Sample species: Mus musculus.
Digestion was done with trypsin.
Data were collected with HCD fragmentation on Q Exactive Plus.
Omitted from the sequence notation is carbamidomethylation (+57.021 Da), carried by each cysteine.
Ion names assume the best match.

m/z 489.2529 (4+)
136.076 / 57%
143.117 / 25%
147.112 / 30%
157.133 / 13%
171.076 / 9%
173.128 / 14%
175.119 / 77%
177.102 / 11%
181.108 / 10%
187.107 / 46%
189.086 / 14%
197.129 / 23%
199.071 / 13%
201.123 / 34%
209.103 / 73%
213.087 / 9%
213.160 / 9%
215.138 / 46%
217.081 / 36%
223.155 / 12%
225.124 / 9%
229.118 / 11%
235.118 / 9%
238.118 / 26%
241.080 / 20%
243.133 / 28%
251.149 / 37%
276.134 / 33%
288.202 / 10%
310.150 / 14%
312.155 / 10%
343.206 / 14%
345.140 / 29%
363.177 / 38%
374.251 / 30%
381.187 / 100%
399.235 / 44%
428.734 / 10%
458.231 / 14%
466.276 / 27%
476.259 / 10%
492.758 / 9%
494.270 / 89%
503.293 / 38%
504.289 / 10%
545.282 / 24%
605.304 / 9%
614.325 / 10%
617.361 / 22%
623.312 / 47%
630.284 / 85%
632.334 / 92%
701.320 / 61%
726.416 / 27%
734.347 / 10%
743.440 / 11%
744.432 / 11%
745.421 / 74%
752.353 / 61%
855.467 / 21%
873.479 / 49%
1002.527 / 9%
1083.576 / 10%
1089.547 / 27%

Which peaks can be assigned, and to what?
175.119,y1
374.251,y3
503.293,y4
632.334,y5
745.421,y6
873.479,y7
1002.527,y8
1089.547,y9
545.282,y9^2
209.103,b2
310.150,b3
381.187,b4
494.270,b5
623.312,b6
752.353,b7
614.325,y5-H2O
855.467,y7-H2O
428.734,y7-NH3^2
492.758,y8-H2O^2
363.177,b4-H2O
476.259,b5-H2O
605.304,b6-H2O
734.347,b7-H2O
181.108,a2
466.276,a5
173.128,int(LS-CO)
189.086,int(SE-CO)
199.071,int(SE-H2O)
201.123,int(LS)
215.138,int(LE-CO)
217.081,int(SE)
225.124,int(LE-H2O)
243.133,int(LE)
345.140,int(SEQ)

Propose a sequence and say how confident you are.
HATALEELSEQLEQ(+0.98)AKR
Certainty: confident

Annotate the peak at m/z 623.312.
The ion b6 accounts for m/z 623.312: the first 6 residues (HATALE), charge 1+.

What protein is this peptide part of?
Myosin-10 (Myh10, Q61879), residues 1201 to 1217.